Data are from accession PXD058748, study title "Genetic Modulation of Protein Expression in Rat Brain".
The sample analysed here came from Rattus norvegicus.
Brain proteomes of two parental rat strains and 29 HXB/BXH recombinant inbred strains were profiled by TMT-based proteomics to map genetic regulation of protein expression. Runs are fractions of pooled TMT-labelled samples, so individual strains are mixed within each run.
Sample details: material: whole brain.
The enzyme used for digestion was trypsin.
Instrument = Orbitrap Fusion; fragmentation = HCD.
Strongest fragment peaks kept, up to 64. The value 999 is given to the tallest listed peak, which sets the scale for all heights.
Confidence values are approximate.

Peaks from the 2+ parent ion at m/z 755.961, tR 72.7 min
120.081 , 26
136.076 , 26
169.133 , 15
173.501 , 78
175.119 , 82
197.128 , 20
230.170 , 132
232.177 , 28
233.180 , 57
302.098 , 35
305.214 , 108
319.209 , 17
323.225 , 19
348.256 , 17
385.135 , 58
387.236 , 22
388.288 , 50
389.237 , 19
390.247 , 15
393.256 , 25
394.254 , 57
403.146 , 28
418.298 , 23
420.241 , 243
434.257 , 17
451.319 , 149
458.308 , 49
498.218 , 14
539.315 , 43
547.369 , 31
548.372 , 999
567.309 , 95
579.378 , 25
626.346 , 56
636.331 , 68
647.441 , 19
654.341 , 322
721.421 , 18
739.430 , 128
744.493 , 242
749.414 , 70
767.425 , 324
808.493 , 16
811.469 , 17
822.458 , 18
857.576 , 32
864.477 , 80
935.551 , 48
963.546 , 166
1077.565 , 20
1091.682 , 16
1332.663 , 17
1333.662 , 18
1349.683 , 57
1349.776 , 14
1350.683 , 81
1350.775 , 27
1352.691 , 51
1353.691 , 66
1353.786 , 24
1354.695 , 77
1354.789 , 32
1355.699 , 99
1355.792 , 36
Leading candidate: (+304.21)-DFSLPVPK(+304.21)
Confidence in the match: 99%
Modifications: a TMTpro tag on the N-terminus and a TMTpro tag on K8
Chemical formula: C59[13C]14H117N11[15N]4O18
Matched intensity: 67%
From protein: [histone H3]-lysine(4) N-methyltransferase (Setd1a, A0A0G2K6T6)
Neutral mass: 1509.907 Da
Order not fixed by the main ion series: none
Peak labels: imm. F 120.081; int PV-CO 169.133; int PV 197.128; whole tag 305.214; b1 420.241; y1 451.319; a2 539.315; y2 548.372; b2 567.309; a3 626.346; b3-H2O 636.331; y3 647.441; b3 654.341; a4 739.430; y4 744.493; b4-H2O 749.414; b4 767.425; y5 857.576; b5 864.477; a6 935.551; b6 963.546; y7 1091.682